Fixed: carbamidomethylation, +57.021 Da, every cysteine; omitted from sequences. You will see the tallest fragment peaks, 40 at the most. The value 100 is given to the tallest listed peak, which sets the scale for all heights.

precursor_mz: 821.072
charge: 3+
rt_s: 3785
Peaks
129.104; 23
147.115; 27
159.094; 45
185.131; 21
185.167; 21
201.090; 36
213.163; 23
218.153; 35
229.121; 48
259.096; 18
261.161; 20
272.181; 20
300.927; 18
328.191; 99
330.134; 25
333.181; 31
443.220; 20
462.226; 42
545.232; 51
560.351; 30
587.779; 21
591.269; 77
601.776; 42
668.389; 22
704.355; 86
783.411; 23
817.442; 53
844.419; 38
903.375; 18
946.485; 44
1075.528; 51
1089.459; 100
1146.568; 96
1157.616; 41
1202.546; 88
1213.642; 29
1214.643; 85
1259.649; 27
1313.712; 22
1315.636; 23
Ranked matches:
1. WLMDHDYQIIAEELLEEDAK, probability 99%
Modifications: none
Matched intensity: 66%
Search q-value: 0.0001
From protein: tRNA (Adenine(22)-N(1))-methyltransferase TrmK (RAK27_04770, A0AAW9JZA4)
Position in protein: 135-154
Species: Carnobacterium maltaromaticum
Observed mass: 2460.194 Da
Annotated peaks: 129.104 -> y1-H2O, 147.115 -> y1, 159.094 -> Imm-W, 185.131 -> int(IA), 201.090 -> int(AE), 218.153 -> y2, 259.096 -> int(EE), 272.181 -> a2, 330.134 -> int(AEE), 333.181 -> y3, 443.220 -> int(IAEE), 462.226 -> y4, 545.232 -> b8(2+), 591.269 -> y5, 601.776 -> b9(2+), 704.355 -> y6, 817.442 -> y7, 946.485 -> y8, 1075.528 -> y9, 1089.459 -> b8, 1146.568 -> y10, 1202.546 -> b9, 1259.649 -> y11, 1315.636 -> b10

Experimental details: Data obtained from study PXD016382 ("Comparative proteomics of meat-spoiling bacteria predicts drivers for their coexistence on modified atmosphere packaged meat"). Recorded for this sample: material: bacterial cells; medium: meat simulation medium; time: exponential growth phase. Cleavage enzyme: trypsin. The fragmentation method was HCD, and the measurements were made on Q Exactive HF-X.